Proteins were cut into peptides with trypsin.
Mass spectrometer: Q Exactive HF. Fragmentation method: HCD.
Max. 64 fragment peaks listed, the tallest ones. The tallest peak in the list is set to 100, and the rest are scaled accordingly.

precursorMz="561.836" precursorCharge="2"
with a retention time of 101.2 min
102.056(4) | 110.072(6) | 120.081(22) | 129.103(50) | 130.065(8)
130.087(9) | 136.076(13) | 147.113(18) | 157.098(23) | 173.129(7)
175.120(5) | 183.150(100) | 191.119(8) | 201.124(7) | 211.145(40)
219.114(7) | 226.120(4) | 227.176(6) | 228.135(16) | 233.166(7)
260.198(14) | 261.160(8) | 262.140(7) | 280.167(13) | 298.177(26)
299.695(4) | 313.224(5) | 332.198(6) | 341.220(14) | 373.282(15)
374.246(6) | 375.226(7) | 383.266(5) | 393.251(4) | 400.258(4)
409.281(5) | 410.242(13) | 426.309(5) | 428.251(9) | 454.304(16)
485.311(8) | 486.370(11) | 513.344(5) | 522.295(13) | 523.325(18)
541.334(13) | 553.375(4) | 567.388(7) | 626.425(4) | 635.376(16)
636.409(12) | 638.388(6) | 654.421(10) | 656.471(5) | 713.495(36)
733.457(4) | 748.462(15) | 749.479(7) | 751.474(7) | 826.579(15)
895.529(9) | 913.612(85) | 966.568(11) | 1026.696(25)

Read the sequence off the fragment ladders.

Given a precursor m/z of 561.836 and a charge of 2+, the neutral mass equals 1121.657 Da.

Reading the y ions from the C-terminus, with water plus a proton (19.018) as the start:
y1 147.113: +128.095 = K
y2 262.140: +115.027 = D
y3 375.226: +113.086 = L/I
y4 522.295: +147.069 = F
y5 635.376: +113.081 = L/I
y6 748.462: +113.086 = L/I
y7 895.529: +147.067 = F
y8 966.568: +71.039 = A
The whole peptide (MH+) lies 156.10 above the last y ion, matching perhaps R, or G + V (order unknown)

Reading the b ions from the N-terminus, with a proton (1.007) as the start:
b? 157.098: +156.091 = perhaps R, or G + V (order unknown)
b? 228.135: +71.037 = A

The steps fix [156.091 Da]AFLLFLDK, where a mass stands for residues that they leave open. Leu and Ile weigh the same, so both are written L.

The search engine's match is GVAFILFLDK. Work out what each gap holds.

156.091: GV, 156.090 by calculation
The peptide's calculated mass is 1121.648 Da.

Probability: 99%
Peak labels: {"120.081": "F immonium", "129.103": "a2", "130.087": "y1-NH3", "147.113": "y1", "157.098": "b2", "228.135": "b3", "262.140": "y2", "332.198": "int. AFI", "374.246": "int. FIL", "375.226": "y3", "522.295": "y4", "635.376": "y5", "748.462": "y6", "895.529": "y7", "966.568": "y8"}